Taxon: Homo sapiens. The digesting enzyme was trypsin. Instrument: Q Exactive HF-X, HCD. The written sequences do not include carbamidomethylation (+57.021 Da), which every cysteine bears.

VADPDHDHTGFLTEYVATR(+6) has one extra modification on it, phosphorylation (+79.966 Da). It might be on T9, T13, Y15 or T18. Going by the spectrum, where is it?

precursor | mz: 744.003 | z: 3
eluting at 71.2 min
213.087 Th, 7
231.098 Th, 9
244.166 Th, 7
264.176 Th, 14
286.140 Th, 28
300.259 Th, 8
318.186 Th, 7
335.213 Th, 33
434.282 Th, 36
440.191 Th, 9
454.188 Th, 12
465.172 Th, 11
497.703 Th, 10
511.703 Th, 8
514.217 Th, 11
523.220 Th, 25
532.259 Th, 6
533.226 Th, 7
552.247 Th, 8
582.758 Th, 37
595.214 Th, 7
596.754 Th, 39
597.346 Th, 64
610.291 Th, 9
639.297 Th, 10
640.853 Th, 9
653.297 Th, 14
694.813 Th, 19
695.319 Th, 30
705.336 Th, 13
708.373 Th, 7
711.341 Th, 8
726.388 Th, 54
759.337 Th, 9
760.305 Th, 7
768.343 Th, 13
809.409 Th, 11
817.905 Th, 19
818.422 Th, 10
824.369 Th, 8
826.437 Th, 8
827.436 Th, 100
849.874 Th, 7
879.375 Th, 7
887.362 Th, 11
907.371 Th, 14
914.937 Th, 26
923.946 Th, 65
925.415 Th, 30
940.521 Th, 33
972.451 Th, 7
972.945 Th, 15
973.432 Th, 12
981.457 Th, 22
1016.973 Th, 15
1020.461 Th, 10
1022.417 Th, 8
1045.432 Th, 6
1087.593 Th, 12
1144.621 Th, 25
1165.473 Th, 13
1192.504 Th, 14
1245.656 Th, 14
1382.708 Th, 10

Position of the modification: T18. Written out: VADPDHDHTGFLTEYVAT(ph)R(+6). T18, not Y15, is consistent with y4 at 532.259 and b15++ at 849.874. On the basis of y5 at 695.319, b14++ at 768.343 and y6 at 824.369, the site that fits is T18, not T13. b11++ at 596.754, y5 at 695.319 and y7 at 925.415: consistent with T18, not with T9.

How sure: 0.99
What each peak is: 532.259 y4 | 695.319 y5 | 824.369 y6 | 925.415 y7 | 286.140 b3 | 887.362 b8 | 1045.432 b10 | 523.220 b10++ | 1192.504 b11 | 596.754 b11++ | 653.297 b12++ | 768.343 b14++ | 849.874 b15++ | 264.176 y2-H3PO4 | 335.213 y3-H3PO4 | 434.282 y4-H3PO4 | 597.346 y5-H3PO4 | 726.388 y6-H3PO4 | 827.436 y7-H3PO4 | 940.521 y8-H3PO4 | 1087.593 y9-H3PO4 | 1144.621 y10-H3PO4 | 1245.656 y11-H3PO4 | 1382.708 y12-H3PO4 | 817.905 y14-H3PO4++ | 923.946 y16-H3PO4++ | 981.457 y17-H3PO4++ | 1016.973 y18-H3PO4++ | 514.217 b10-H2O++ | 694.813 b13-H2O++ | 759.337 b14-H2O++ | 711.341 prec-H3PO4+++ | 213.087 int. DP | 231.098 int. TE | 465.172 int. DPDH